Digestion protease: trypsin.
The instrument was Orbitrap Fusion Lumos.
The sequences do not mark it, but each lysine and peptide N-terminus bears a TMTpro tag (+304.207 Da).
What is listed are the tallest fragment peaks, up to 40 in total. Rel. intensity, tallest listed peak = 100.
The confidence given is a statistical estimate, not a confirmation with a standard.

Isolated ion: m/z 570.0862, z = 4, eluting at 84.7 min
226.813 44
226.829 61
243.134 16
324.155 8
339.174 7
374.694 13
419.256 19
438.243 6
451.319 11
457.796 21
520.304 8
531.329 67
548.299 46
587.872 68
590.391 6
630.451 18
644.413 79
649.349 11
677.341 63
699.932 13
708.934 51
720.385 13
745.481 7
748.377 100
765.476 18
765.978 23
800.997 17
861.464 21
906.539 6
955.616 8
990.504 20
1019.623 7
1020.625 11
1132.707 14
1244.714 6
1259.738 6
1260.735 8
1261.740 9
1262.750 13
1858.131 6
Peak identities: 243.13 (internal LE) | 419.26 (b1) | 451.32 (y1) | 457.80 (y5²⁺) | 520.30 (a2) | 531.33 (y6²⁺) | 548.30 (b2) | 587.87 (y7²⁺) | 590.39 (y2-NH3) | 644.41 (y8²⁺) | 649.35 (a3) | 677.34 (b3) | 699.93 (y9-H2O²⁺) | 708.93 (y9²⁺) | 720.39 (a4) | 748.38 (b4) | 765.48 (y10²⁺) | 765.98 (y10²⁺ iso1) | 801.00 (y11²⁺) | 861.46 (b5) | 990.50 (b6)
Top candidate: NEEALELLFGHLRK
Probability: 99%
Mods: only the fixed ones
Intensity explained: 73%
Backbone bonds with an ion: 10 of 13
Observed mass: 2276.316 Da
Order not fixed by the main ion series: G10-R13